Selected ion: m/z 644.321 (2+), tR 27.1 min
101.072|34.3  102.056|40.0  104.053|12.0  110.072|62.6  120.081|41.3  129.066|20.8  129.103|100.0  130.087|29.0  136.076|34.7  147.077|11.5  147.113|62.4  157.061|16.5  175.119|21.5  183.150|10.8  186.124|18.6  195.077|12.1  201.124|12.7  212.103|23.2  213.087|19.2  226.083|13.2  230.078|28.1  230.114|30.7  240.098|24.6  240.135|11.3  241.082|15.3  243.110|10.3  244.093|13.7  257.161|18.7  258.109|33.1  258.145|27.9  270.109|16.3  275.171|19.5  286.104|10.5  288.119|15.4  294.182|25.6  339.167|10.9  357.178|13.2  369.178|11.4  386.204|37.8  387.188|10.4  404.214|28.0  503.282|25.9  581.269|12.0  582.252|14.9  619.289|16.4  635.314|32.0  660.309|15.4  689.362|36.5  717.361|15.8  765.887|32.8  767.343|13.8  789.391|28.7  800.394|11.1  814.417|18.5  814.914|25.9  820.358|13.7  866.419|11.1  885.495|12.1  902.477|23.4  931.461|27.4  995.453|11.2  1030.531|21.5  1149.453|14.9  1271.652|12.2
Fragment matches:
mz,ion
147.11,y(1)
275.17,y(2)
404.21,y(3)
503.28,y(4)
689.36,y(5)
931.46,y(7)
1030.53,y(8)
258.11,b(2)
357.18,b(3)
129.10,y(1)-H2O
130.09,y(1)-NH3
257.16,y(2)-H2O
258.15,y(2)-NH3
386.20,y(3)-H2O
387.19,y(3)-NH3
800.39,y(6)-NH3
240.10,b(2)-H2O
241.08,b(2)-NH3
339.17,b(3)-H2O
581.27,b(5)-H2O
582.25,b(5)-NH3
767.34,b(6)-H2O
866.42,b(7)-H2O
995.45,b(8)-H2O
101.07,a(1)
230.11,a(2)
635.31,parent-H2O²⁺
243.11,internal NQ
102.06,imm. E
Candidates, best first:
#1 QEVNQWVEQK | 99%
Modifications: none | Formula: C56H86N16O19 | Monoisotopic mass: 1286.6255 Da | Bonds covered: 7 of 9 | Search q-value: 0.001 | Source protein: Leukocyte elastase inhibitor-like (LOC116293968, A0A6P8HXD8) | Protein positions: 171-180 | Residues the ladder does not order: Q1-E2, N4-Q5

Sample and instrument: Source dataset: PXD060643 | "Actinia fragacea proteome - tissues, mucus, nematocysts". Species: Actinia fragacea. Sample details: extract: SDT buffer protein extract, trypsin digest. Digestion of the proteins employed trypsin. Note that the data were acquired on Q Exactive HF with HCD fragmentation.